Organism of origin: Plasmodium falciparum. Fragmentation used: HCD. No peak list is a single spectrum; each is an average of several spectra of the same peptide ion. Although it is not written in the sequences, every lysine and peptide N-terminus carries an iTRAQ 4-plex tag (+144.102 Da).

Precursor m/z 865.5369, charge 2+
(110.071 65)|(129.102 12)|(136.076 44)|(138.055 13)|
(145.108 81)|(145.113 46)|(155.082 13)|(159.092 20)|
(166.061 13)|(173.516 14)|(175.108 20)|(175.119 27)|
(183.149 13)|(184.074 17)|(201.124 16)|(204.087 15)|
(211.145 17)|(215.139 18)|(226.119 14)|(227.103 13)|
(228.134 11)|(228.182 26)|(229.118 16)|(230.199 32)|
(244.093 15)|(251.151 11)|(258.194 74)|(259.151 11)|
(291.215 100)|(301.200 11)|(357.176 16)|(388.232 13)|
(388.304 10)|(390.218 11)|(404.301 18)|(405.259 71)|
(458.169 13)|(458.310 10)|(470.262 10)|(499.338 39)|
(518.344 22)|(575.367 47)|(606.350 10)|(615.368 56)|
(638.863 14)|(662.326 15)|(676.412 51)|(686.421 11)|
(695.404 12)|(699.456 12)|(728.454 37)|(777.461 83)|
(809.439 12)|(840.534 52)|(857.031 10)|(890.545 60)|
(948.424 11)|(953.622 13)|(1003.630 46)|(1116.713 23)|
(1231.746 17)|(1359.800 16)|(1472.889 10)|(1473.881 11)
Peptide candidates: {"IIQDILLTTGINK": "near certain"}
PTMs: only the fixed ones
Elemental formula: C73[13C]6H140N18[15N]2O22
Monoisotopic mass: 1729.0593 Da
Explained intensity: 59%
Bonds covered: 12 of 12
Order not shown by the fragments: none
Interpreted peaks: whole tag at 145.108; internal-DI-CO at 201.124; internal-LT at 215.139; internal-IN at 228.134; internal-DI at 229.118; a1 at 230.199; internal-QD at 244.093; b1 at 258.194; y1 at 291.215; internal-IQD at 357.176; y2-NH3 at 388.232; y2 at 405.259; internal-IQDI at 470.262; b3 at 499.338; y3 at 518.344; y4 at 575.367; y5 at 676.412; y6 at 777.461; b6 at 840.534; p-NH3^2+ at 857.031; y7 at 890.545; b7 at 953.622; y8 at 1003.630; y9 at 1116.713; y10 at 1231.746; y11 at 1359.800; y12 at 1472.889; y12 iso1 at 1473.881